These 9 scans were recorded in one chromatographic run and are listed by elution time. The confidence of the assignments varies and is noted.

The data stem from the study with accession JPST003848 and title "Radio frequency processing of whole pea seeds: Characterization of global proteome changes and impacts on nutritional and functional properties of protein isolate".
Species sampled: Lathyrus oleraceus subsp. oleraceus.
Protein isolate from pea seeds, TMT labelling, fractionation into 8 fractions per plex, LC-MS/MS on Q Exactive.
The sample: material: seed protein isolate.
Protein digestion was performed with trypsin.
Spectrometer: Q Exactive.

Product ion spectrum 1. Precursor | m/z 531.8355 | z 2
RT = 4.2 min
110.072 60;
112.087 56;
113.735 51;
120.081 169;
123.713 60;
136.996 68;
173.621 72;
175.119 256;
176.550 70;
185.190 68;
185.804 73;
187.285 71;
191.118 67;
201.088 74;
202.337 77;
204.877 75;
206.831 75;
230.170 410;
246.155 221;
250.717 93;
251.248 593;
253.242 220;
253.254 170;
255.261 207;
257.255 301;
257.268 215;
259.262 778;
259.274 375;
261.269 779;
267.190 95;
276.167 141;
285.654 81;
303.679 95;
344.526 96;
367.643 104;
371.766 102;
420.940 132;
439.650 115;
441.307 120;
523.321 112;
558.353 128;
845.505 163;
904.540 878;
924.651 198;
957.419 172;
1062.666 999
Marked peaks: none made
Proposed peptide: none found

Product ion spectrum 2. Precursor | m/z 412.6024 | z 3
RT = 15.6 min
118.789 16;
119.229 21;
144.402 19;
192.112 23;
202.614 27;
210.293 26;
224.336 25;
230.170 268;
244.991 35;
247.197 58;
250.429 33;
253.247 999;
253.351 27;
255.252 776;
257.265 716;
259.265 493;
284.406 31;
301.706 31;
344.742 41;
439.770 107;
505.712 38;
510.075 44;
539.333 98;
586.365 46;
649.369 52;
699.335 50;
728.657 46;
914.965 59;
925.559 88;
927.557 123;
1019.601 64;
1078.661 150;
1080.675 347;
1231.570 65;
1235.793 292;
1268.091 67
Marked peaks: none made
Proposed peptide: unassigned

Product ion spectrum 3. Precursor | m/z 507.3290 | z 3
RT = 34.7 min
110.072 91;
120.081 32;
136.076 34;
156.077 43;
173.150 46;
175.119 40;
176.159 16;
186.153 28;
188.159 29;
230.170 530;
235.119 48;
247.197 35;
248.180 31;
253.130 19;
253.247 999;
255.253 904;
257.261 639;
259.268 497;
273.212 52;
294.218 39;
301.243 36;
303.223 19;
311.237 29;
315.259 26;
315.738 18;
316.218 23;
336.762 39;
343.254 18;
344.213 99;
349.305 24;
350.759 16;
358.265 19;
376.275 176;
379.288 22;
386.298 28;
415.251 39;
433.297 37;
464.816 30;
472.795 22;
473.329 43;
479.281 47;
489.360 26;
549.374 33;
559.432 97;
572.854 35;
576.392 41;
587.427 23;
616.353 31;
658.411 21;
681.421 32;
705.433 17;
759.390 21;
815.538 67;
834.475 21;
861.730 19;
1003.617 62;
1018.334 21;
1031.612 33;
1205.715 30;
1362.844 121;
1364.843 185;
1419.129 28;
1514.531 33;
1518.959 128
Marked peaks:
mz,ion
230.170,intact tag
376.275,y1+
344.213,y4-H2O++
559.432,a1+
815.538,b3+
1003.617,a5+
576.392,y3+
294.218,b1++
572.854,b6++
1031.612,b5+
489.360,y2+
587.427,b1+
472.795,b4++
834.475,y5+
358.265,y1-H2O+
705.433,y4+
Proposed peptide: (tmt)-K(tmt)VEESIK(tmt)
Chance of being right: 0.90
Elemental formula: C60[13C]12H125N12[15N]3O19

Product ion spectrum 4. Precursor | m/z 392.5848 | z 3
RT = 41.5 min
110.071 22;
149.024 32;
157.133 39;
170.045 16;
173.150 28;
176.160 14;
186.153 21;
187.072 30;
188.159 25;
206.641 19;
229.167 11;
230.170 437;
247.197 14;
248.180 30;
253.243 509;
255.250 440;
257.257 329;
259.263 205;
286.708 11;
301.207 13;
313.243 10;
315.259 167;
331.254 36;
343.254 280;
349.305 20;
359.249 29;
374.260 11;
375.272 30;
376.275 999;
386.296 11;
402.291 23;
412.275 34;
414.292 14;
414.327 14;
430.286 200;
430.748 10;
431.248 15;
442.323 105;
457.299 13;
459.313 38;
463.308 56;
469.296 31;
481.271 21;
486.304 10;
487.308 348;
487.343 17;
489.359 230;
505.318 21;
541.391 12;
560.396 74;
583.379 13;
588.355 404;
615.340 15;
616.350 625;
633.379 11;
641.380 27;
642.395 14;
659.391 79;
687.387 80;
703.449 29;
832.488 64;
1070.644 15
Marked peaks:
mz,ion
376.275,y1+
616.350,b4+
230.170,intact tag
588.355,a4+
487.308,b3+
343.254,b1+
489.359,y2+
430.286,b2+
315.259,a1+
687.387,b5+
659.391,a5+
560.396,y3+
459.313,a3+
412.275,b2-H2O+
469.296,b3-H2O+
187.072,int(GE)
359.249,y1-NH3+
402.291,a2+
Proposed peptide: (tmt)-ISGEALK(tmt)
Chance of being right: 0.90
Elemental formula: C47[13C]8H96N10[15N]2O15

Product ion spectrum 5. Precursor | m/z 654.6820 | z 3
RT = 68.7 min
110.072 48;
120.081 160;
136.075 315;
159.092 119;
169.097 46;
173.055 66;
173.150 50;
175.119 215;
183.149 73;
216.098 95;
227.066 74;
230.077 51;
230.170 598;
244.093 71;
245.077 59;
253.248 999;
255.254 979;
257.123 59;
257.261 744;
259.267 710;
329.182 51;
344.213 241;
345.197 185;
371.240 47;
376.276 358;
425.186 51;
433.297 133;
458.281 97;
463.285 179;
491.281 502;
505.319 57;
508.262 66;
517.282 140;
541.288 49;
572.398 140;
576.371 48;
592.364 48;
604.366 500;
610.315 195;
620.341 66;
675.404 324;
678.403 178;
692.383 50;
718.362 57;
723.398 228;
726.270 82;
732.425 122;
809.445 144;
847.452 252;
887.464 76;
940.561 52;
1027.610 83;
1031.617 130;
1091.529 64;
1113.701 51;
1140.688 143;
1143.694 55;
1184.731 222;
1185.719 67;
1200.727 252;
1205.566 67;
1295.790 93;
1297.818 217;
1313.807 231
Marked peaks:
mz,ion
230.170,intact tag
376.276,y1+
136.075,imm. Y
678.403,b4+
809.445,b5+
620.341,y3+
Proposed peptide: (tmt)-YTLAMLGYAEEDK(tmt)
Chance of being right: 0.45
Next best: anything else 0.55

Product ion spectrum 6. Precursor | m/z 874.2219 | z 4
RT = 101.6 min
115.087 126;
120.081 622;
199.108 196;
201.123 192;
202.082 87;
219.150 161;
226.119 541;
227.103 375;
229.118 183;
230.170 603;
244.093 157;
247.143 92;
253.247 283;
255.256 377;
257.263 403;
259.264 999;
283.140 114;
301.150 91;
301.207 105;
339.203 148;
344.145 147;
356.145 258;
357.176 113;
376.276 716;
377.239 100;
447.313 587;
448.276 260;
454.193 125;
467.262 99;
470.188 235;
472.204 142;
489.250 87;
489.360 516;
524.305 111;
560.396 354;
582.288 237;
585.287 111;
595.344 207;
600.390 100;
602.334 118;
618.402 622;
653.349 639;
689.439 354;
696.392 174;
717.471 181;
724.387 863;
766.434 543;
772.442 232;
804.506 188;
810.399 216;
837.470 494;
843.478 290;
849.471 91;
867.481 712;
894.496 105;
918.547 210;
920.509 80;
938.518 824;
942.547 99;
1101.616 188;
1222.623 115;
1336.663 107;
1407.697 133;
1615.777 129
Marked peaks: none made
Proposed peptide: none found

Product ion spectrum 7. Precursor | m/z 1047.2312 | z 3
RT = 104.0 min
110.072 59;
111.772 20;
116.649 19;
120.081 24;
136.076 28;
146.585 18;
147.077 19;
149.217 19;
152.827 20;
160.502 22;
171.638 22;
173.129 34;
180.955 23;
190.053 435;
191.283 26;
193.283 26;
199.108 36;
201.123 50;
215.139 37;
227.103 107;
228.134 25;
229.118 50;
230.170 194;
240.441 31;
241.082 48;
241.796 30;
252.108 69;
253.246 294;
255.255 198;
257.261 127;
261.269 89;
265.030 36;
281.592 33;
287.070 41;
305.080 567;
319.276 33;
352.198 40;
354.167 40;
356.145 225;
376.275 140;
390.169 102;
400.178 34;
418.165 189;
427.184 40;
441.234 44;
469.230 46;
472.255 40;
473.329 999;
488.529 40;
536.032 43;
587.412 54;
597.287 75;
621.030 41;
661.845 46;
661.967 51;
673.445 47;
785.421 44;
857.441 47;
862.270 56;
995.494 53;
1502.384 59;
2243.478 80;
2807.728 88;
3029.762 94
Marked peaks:
mz,ion
473.329,y2+
305.080,b2+
190.053,b1+
356.145,int(PEE)
230.170,intact tag
418.165,b3+
376.275,y1+
227.103,int(PE)
390.169,a3+
597.287,int(PEELQ)
252.108,int(HN)
110.072,imm. H
229.118,int(DL)
201.123,int(SI)
241.082,b2-CH4SO+
673.445,y4+
469.230,int(PEEL)
287.070,b2-H2O+
354.167,b3-CH4SO+
427.184,int(APEE)
352.198,int(TIH)
215.139,int(LT)
199.108,int(PE-CO)
173.129,int(SI-CO)
228.134,int(NI)
120.081,imm. F
Proposed peptide: (ac)-M(ox)DLAPEELQFLTIHNILTESISIPK(tmt)
Chance of being right: 0.70
Next best: anything else 0.30

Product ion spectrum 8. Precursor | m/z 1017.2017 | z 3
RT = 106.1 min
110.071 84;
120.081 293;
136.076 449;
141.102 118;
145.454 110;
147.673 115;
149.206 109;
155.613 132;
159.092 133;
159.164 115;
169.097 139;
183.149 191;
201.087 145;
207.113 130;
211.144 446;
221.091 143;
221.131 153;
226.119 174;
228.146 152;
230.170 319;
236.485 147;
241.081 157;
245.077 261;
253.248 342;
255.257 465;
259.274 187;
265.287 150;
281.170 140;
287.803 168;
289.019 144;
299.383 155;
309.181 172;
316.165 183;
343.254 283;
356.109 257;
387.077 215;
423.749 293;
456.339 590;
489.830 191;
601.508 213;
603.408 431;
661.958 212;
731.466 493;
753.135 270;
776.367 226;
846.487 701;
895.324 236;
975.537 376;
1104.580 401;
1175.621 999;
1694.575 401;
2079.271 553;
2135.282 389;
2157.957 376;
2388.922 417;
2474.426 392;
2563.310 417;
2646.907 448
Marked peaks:
mz,ion
1175.621,b8+
846.487,b5+
456.339,b2+
731.466,b4+
136.076,imm. Y
603.408,b3+
1104.580,b7+
975.537,b6+
230.170,intact tag
120.081,imm. F
343.254,b1+
316.165,int(PAF)
Proposed peptide: (tmt)-ILFQDEEAVAYGDPLIAVSPAFNNIN
Chance of being right: 0.90
Elemental formula: C137[13C]4H214N31[15N]O43

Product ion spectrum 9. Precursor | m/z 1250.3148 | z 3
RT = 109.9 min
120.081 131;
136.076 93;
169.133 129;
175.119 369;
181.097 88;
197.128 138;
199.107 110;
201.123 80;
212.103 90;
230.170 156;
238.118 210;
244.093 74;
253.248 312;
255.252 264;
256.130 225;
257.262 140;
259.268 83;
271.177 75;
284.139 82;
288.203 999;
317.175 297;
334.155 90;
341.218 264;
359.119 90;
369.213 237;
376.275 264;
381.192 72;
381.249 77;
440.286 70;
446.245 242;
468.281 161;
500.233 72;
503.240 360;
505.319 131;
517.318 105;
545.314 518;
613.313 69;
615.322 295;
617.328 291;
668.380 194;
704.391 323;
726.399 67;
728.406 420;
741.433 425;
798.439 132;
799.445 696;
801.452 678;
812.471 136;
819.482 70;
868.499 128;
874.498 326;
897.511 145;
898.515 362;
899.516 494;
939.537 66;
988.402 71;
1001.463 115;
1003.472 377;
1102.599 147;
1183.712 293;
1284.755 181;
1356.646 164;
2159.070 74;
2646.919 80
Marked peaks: none made
Proposed peptide: no reliable match